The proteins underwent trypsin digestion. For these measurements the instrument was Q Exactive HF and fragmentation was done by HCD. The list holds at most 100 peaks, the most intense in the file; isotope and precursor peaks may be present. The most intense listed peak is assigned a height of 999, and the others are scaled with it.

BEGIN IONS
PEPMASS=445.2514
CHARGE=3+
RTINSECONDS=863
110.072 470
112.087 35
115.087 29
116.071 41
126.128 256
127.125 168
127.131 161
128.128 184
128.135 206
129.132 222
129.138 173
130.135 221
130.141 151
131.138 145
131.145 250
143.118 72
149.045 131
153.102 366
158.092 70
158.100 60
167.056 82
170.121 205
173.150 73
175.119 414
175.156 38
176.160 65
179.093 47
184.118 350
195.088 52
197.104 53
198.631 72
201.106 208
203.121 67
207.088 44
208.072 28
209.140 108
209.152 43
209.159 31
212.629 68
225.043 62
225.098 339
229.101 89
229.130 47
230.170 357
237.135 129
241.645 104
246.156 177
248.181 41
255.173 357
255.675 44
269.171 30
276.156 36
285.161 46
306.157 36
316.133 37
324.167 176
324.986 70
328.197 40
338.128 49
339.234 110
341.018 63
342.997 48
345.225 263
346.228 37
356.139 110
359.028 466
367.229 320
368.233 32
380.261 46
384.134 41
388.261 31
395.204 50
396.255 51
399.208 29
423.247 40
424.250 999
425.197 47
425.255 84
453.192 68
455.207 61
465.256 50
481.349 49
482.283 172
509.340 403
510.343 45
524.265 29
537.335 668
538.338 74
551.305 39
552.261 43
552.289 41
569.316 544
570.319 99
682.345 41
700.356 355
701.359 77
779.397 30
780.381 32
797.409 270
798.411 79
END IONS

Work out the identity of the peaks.
110.07 immonium H, 112.09 immonium R-NH3, 126.13 tag reporter, 127.13 tag reporter, 127.13 tag reporter, 128.13 tag reporter, 128.14 tag reporter, 129.13 tag reporter, 129.14 tag reporter, 130.14 tag reporter, 130.14 tag reporter, 131.14 tag reporter, 131.15 tag reporter, 158.09 y1-NH3+, 175.12 y1+, 184.12 b1++, 197.10 internal SH-CO, 201.11 internal PM-CO, 207.09 internal SH-H2O, 209.14 internal HV-CO, 212.63 b2++, 225.10 internal SH, 229.10 internal PM, 229.13 y2-NH3+, 230.17 cleaved tag, 237.14 internal HV, 241.65 y4++, 246.16 y2+, 269.17 b3++, 276.16 y5-H2O++, 285.16 y5++, 306.16 internal SHV-H2O, 316.13 internal PMS, 324.17 internal SHV, 328.20 y3-NH3+, 338.13 internal MSH-H2O, 339.23 a1+, 345.23 y3+, 346.23 y3+ 13C, 356.14 internal MSH, 367.23 b1+, 368.23 b1+ 13C, 395.20 internal SHVA, 396.26 a2+, 399.21 y7++, 424.25 b2+, 425.26 b2+ 13C, 453.19 internal PMSH, 455.21 internal MSHV, 465.26 y4-NH3+, 482.28 y4+, 509.34 a3+, 510.34 a3+ 13C, 537.34 b3+, 538.34 b3+ 13C, 551.31 y5-H2O+, 552.26 internal PMSHV, 552.29 y5-NH3+, 569.32 y5+, 570.32 y5+ 13C, 682.35 y6-H2O+, 700.36 y6+, 701.36 y6+ 13C, 779.40 y7-H2O+, 780.38 y7-NH3+, 797.41 y7+, 798.41 y7+ 13C

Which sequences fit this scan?
[TMT6plex]-HGIPMSHVAR (almost certain, 99%)

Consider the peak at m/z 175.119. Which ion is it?
The m/z 175.119 peak is y1+, meaning the last residue (R), charge 1+.

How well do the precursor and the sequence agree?
From the calculated m/z, 445.2502, an error of +2.7 ppm follows.

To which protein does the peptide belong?
Low molecular weight phosphotyrosine protein phosphatase (ACP1, P24666), residues 67 to 76.